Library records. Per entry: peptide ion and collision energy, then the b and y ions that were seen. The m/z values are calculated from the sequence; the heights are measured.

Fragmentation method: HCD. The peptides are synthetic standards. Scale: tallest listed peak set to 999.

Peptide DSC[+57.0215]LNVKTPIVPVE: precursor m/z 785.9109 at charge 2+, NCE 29
148.060 [40] "y1",
247.129 [80] "y2",
344.182 [999] "y3",
363.097 [50] "b3",
443.250 [60] "y4",
476.181 [20] "b4",
508.247 [20] "b9++",
590.224 [40] "b5",
614.324 [10] "b11++",
653.387 [20] "y6",
662.850 [20] "b12++",
689.292 [120] "b6",
754.435 [10] "y7",
817.387 [10] "b7",
918.435 [140] "b8",
981.598 [20] "y9",
1095.641 [30] "y10",
1128.572 [80] "b10",
1227.640 [230] "b11"

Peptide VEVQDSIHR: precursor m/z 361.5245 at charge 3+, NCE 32
175.119 [685] "y1",
229.118 [255] "b2",
256.651 [39] "y4++",
312.178 [666] "y2",
378.193 [39] "y6++",
425.262 [157] "y3",
512.294 [842] "y4",
627.321 [999] "y5",
755.379 [725] "y6"

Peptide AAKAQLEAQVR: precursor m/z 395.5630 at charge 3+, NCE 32
143.081 [80] "b2",
175.119 [270] "y1",
235.640 [30] "b5++",
237.145 [20] "y4++",
271.176 [60] "b3",
274.187 [160] "y2",
342.214 [100] "b4",
402.246 [250] "y3",
456.251 [60] "b9++",
470.272 [330] "b5",
473.283 [999] "y4",
521.804 [70] "y9++",
557.322 [20] "y10++",
583.356 [140] "b6",
602.326 [500] "y5",
712.399 [20] "b7",
715.410 [140] "y6",
843.468 [80] "y7",
914.505 [160] "y8"

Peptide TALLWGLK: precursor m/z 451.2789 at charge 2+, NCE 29
147.113 [70] "y1",
173.092 [619] "b2",
260.197 [50] "y2",
286.176 [140] "b3",
308.694 [10] "y5++",
317.218 [250] "y3",
365.237 [20] "y6++",
503.298 [529] "y4",
616.382 [529] "y5",
729.466 [999] "y6",
800.503 [230] "y7"

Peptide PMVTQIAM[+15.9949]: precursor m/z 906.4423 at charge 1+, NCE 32
166.053 [280] "y1",
229.101 [949] "b2",
237.090 [320] "y2",
328.169 [999] "b3",
350.174 [170] "y3",
429.217 [450] "b4",
478.233 [60] "y4",
557.275 [909] "b5",
670.359 [470] "b6",
741.396 [130] "b7"

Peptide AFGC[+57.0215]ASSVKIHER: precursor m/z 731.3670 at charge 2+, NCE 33
175.119 [330] "y1",
219.113 [350] "b2",
276.134 [140] "b3",
304.162 [110] "y2",
434.754 [40] "y7++",
436.165 [120] "b4",
441.220 [549] "y3",
478.270 [120] "y8++",
513.788 [120] "y9++",
554.305 [430] "y4",
593.803 [240] "y10++",
622.314 [789] "y11++",
682.399 [480] "y5",
695.848 [350] "y12++",
780.334 [50] "b8",
781.468 [260] "y6",
868.500 [529] "y7",
908.429 [60] "b9",
955.532 [999] "y8",
1021.514 [110] "b10",
1026.569 [709] "y9",
1158.572 [40] "b11",
1186.600 [180] "y10",
1243.621 [639] "y11"

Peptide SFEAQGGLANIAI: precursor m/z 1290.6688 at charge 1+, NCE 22
563.246 [30] "b5",
614.387 [20] "y6",
620.267 [10] "b6",
671.409 [40] "y7",
677.289 [30] "b7",
728.430 [100] "y8",
790.373 [180] "b8",
856.489 [70] "y9",
861.410 [230] "b9",
927.526 [50] "y10",
975.453 [220] "b10",
1056.568 [20] "y11",
1088.537 [999] "b11",
1159.574 [310] "b12"

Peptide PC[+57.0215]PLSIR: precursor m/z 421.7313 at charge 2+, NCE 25
175.119 [20] "y1",
258.091 [400] "b2",
293.190 [40] "y5++",
373.205 [80] "y6++",
375.235 [20] "y3",
488.319 [20] "y4",
585.372 [999] "y5",
745.403 [130] "y6"

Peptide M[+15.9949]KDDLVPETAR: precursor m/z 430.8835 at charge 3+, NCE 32
175.119 [100] "y1",
246.156 [20] "y2",
253.599 [20] "b4++",
276.138 [40] "b2",
287.153 [450] "y5++",
310.141 [10] "b5++",
347.204 [240] "y3",
391.165 [30] "b3",
476.246 [270] "y4",
506.192 [130] "b4",
573.299 [999] "y5",
619.276 [350] "b5",
718.344 [30] "b6"

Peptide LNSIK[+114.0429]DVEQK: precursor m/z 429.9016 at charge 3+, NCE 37
138.089 [90] "y2++",
147.113 [769] "y1",
228.134 [829] "b2",
275.171 [789] "y2",
315.166 [599] "b3",
393.211 [40] "b6++",
404.214 [519] "y3",
430.727 [70] "y6++",
487.269 [60] "y7++",
503.282 [679] "y4",
507.267 [10] "b8++",
530.785 [40] "y8++",
618.309 [999] "y5",
785.415 [50] "b6",
860.447 [370] "y6",
973.531 [40] "y7",
1060.563 [20] "y8"

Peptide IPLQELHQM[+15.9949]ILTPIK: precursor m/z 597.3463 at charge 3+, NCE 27
147.113 [214] "y1",
211.144 [357] "b2",
357.250 [214] "y3",
458.297 [143] "y4",
480.283 [143] "y8++",
548.813 [71] "y9++",
553.787 [143] "b9++",
571.381 [71] "y5",
581.329 [107] "b5",
605.355 [178] "y10++",
610.329 [107] "b10++",
666.871 [36] "b11++",
669.876 [143] "y11++",
684.465 [71] "y6",
717.395 [107] "b12++",
733.905 [500] "y12++",
765.921 [71] "b13++",
790.447 [820] "y13++",
831.472 [143] "b7",
838.974 [999] "y14++",
959.559 [71] "y8",
1096.618 [36] "y9"

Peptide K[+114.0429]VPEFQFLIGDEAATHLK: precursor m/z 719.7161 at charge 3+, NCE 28
147.113 [40] "y1",
260.197 [40] "y2",
342.214 [360] "b2",
397.256 [60] "y3",
422.222 [140] "b6++",
471.238 [50] "y9++",
495.756 [170] "b7++",
498.303 [50] "y4",
527.780 [90] "y10++",
552.298 [90] "b8++",
568.309 [40] "b4",
569.341 [70] "y5",
584.322 [50] "y11++",
608.840 [30] "b9++",
640.378 [100] "y6",
657.856 [40] "y12++",
715.377 [50] "b5",
769.420 [100] "y7",
843.436 [300] "b6",
859.941 [30] "y15++",
884.447 [160] "y8",
908.467 [949] "y16++",
941.469 [999] "y9",
958.002 [30] "y17++",
990.504 [320] "b7",
1054.553 [500] "y10",
1103.588 [180] "b8",
1167.637 [130] "y11",
1314.705 [100] "y12"